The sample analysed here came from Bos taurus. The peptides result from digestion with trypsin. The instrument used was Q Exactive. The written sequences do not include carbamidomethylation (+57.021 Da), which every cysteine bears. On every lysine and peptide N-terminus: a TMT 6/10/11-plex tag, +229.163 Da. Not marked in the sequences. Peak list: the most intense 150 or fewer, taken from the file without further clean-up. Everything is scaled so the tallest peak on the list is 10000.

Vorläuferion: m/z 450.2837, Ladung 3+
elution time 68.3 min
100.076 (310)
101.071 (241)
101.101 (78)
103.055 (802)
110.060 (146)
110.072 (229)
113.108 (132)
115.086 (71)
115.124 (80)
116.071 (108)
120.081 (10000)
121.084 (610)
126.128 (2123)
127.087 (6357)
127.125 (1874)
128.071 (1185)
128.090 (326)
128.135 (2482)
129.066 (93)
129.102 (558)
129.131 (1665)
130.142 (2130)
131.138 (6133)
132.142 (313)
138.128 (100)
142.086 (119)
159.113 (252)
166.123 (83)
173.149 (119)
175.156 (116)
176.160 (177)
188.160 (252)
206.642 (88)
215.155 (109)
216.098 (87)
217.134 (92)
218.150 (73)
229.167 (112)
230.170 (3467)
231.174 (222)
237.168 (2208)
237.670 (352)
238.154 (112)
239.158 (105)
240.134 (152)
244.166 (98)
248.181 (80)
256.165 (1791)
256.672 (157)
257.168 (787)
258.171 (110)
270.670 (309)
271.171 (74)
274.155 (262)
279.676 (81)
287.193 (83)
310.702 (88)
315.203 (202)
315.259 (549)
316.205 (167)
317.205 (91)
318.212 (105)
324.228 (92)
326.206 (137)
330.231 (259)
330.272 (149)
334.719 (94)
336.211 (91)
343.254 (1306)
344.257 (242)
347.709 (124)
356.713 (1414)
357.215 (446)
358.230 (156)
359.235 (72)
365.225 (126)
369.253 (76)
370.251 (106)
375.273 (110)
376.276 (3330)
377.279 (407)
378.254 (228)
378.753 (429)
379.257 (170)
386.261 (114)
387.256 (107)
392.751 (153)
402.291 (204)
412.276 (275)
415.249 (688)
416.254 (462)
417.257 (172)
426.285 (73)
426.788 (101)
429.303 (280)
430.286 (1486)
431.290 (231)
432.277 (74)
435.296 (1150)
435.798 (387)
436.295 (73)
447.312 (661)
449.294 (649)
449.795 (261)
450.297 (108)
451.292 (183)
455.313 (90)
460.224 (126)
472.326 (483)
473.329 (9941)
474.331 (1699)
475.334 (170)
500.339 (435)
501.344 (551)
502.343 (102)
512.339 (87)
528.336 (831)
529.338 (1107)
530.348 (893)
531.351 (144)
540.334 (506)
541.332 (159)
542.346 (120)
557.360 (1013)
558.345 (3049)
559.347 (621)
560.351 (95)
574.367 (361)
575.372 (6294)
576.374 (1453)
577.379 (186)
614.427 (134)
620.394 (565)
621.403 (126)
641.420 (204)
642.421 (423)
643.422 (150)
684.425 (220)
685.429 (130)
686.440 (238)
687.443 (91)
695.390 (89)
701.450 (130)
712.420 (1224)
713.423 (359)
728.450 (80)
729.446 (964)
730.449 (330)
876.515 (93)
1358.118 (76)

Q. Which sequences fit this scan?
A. ISELGFPK [strong, 85%]

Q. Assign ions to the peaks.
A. 120.081 is immonium F | 473.329 is y2 | 131.138 is reporter ion | 230.170 is tag ion | 376.276 is y1 | 128.135 is reporter ion | 237.168 is y2 2+ | 130.142 is reporter ion | 126.128 is reporter ion | 127.125 is reporter ion | 474.331 is y2 13C | 129.131 is reporter ion | 430.286 is b2 | 343.254 is b1 | 121.084 is immonium F 13C | 620.394 is y3 | 315.259 is a1 | 377.279 is y1 13C | 237.670 is y2 2+ 13C | 132.142 is reporter ion 13C | 412.276 is b2-H2O | 344.257 is b1 13C | 431.290 is b2 13C | 231.174 is tag ion 13C | 402.291 is a2 | 475.334 is y2 13C2 | 621.403 is y3 13C | 310.702 is y3 2+

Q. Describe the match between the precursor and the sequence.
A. Referenced to the computed m/z of 450.2795, the error is +9.2 ppm.

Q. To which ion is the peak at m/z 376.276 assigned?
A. The signal at m/z 376.276 is annotated y1: the last residue (K), charge 1+.